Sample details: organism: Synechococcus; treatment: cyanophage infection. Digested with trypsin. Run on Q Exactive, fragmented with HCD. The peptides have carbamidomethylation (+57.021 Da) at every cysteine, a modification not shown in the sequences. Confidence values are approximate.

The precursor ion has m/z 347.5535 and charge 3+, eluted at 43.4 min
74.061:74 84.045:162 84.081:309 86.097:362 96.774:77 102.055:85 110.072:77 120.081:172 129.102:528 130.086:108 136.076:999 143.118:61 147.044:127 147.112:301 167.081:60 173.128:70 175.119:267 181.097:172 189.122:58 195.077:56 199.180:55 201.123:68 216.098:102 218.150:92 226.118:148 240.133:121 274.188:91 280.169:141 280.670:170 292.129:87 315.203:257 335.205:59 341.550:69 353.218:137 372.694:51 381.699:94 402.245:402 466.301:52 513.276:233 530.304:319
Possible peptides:
1. EKLINKPAK | 90%
PTMs: none
Chemical formula: C47H85N13O13
Precursor mass error: -0.3 ppm
Share of listed intensity explained: 40%
Precursor neutral mass: 1039.639 Da
Order not fixed by the main ion series: E1-K6
Fragment ions: 129.102 -> y1-H2O; 86.097 -> imm. L/I; 84.081 -> imm. K-NH3; 147.112 -> y1; 315.203 -> y3; 84.045 -> imm. E-H2O; 353.218 -> b3-H2O; 240.133 -> b2-H2O; 130.086 -> y1-NH3; 218.150 -> y2; 102.055 -> a1; 74.061 -> y1++; 341.550 -> p-H2O+++; 201.123 -> y2-NH3; 466.301 -> b4-H2O